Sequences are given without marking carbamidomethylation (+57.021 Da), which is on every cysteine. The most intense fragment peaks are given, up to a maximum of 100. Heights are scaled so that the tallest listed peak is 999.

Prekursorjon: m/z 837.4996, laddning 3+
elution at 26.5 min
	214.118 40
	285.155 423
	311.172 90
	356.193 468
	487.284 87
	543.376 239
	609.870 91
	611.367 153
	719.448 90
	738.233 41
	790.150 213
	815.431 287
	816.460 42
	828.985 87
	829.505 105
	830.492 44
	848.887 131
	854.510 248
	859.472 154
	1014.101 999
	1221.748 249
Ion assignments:
y5 487.284
y9 854.510
y13 1221.748
y13++ 611.367
y18++ 830.492
y22++ 1014.101
b3 214.118
b4 285.155
b5 356.193
b14++ 609.870
b19++ 828.985
int(APAA) 311.172
Interpretation: AAAAAKPAAKPAAKAPAAKPAAKPAATK
Probability: 0.90
Next best: nothing close
Mods: none
Chemical formula: C113H196N34O30
Monoisotopic mass: 2509.4857 Da
Mass error: -3.5 ppm
Share of listed intensity explained: 70%
Bond coverage: 9 of 27
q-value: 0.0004
Organism: Pseudomonas putida

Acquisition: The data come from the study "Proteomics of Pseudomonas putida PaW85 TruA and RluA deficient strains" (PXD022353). Sample: Pseudomonas putida KT2440. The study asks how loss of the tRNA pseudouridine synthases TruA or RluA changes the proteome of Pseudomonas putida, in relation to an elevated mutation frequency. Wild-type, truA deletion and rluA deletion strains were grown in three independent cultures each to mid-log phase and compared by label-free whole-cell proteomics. The sample: strain: PaW85 (KT2440 isogenic); material: whole cells; genotype: rluA deletion; medium: M9 glucose + casamino acids; time: mid-log phase. The proteins had been digested by trypsin. Acquisition instrument: LTQ Orbitrap XL.